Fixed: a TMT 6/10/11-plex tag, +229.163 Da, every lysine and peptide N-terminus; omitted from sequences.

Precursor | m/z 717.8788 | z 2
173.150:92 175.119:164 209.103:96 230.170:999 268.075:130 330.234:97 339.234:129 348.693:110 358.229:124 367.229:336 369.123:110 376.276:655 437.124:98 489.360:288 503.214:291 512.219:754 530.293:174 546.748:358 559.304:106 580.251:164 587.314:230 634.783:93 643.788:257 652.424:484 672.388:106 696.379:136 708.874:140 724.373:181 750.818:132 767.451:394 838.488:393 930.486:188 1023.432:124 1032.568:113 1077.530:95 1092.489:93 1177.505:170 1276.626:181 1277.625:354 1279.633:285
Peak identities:
* 175.119 = y1 +R
* 1077.530 = y13
* 358.229 = b2 +GA
* 559.304 = b5 +SGG
* 672.388 = b6 +L
* 930.486 = b10
* 330.234 = a2
* 708.874 = precursor-18(2+)
* 230.170 = intact tag
Peptide candidates:
#1 GASGGLGSGGVGSSR, probability 90%
Modifications: only the fixed ones
Chemical formula: C54[13C]4H100N19[15N]O22
Calculated monoisotopic mass: 1433.7426 Da
Error: +0.3 ppm
Explained intensity: 21%
Taxon: Drosophila melanogaster

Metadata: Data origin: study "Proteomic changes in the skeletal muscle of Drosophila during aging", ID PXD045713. Origin (species): Drosophila melanogaster. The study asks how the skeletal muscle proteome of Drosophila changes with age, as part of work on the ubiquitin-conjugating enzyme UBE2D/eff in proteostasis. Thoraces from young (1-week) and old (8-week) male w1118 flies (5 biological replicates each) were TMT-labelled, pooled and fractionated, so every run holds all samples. Conditions of this sample: run type: fraction series; strain: w1118; material: thorax (skeletal muscle), male; mixed conditions: age 1 week and 8 weeks; fraction: 12. Proteolysis: trypsin. The fragmentation method was HCD, and the measurements were made on Orbitrap Fusion.